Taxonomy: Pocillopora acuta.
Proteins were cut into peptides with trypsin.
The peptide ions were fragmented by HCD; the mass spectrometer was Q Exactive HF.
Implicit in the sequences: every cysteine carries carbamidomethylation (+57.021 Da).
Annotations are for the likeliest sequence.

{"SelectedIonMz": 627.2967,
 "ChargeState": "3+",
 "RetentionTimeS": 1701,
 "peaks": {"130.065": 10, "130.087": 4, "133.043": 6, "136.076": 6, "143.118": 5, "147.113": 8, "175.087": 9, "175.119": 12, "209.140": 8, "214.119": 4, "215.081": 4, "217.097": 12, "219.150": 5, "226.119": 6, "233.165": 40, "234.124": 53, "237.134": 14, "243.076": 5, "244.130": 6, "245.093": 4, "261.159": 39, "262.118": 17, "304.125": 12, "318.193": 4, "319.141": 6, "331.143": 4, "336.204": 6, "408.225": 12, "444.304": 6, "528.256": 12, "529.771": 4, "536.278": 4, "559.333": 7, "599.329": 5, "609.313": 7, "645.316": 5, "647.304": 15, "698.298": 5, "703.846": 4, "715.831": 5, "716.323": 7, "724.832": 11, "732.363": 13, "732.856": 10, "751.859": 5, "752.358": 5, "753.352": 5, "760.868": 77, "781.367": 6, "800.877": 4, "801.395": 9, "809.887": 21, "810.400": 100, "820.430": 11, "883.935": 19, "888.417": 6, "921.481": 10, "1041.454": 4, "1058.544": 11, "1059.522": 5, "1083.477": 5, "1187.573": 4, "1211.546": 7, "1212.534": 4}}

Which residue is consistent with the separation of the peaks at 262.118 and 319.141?
A difference of 57.023 is observed; it matches glycine (G), residue mass 57.021.

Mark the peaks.
147.113 [y1 +K] | 261.159 [y2 +N] | 408.225 [y3 +F] | 536.278 [y4 +Q] | 820.430 [y7 +GNL] | 921.481 [y8 +T] | 1058.544 [y9 +H] | 529.771 [y9²⁺] | 1187.573 [y10 +E] | 724.832 [y12²⁺ +CT] | 781.367 [y13²⁺ +L] | 809.887 [y14²⁺ +G] | 262.118 [b2 +NF] | 319.141 [b3 +G] | 130.087 [y1-NH3] | 244.130 [y2-NH3] | 715.831 [y12-H2O²⁺] | 716.323 [y12-NH3²⁺] | 800.877 [y14-H2O²⁺] | 245.093 [b2-NH3] | 234.124 [a2] | 331.143 [GLC internal] | 133.043 [C(cam) immonium]

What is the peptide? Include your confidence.
NFGLCTEHTGNLQFNK
Probability: 0.99

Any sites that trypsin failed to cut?
Count: 0.